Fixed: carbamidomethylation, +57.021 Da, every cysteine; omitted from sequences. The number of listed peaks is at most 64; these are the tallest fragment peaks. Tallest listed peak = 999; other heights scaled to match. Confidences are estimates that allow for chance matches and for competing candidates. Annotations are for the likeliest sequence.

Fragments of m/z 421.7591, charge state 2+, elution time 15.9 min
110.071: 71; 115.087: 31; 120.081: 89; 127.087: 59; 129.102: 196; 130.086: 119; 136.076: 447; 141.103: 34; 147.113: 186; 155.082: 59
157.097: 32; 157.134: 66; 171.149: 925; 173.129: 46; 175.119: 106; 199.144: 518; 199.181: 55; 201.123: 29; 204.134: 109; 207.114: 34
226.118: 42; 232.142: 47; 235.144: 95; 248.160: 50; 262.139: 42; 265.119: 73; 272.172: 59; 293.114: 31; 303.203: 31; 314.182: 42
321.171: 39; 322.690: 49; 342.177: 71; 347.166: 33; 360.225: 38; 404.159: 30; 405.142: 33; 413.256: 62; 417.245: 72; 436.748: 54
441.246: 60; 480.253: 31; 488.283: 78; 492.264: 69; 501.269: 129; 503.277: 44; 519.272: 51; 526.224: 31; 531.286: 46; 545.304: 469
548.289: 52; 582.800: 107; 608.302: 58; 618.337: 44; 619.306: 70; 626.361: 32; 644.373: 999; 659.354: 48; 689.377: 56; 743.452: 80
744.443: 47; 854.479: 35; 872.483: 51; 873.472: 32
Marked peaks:
m/z 129.102: y1-H2O
m/z 130.086: y1-NH3
m/z 147.113: y1
m/z 157.097: int. VG
m/z 171.149: a2
m/z 199.144: b2
m/z 204.134: y2
m/z 303.203: y3
m/z 322.690: y8^2+
m/z 360.225: y4
m/z 417.245: y5
m/z 488.283: y6
m/z 545.304: y7
m/z 644.373: y8
Match: VVVGAGGVGK (prob. 99%)
PTMs: none
Monoisotopic mass: 841.5022 Da
Share of listed intensity explained: 55%
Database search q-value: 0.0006
Observed mass: 841.504 Da
Order taken from the database: none

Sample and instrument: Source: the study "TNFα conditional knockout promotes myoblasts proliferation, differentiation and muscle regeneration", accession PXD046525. The material is from Mus musculus. The sample: material: primary myoblasts; genotype: floxed control (Tnf flox); time: 2 days differentiation; extract: cytoplasmic protein fraction. Digest: trypsin. The peptide ions were fragmented by HCD; the mass spectrometer was Orbitrap Exploris 480.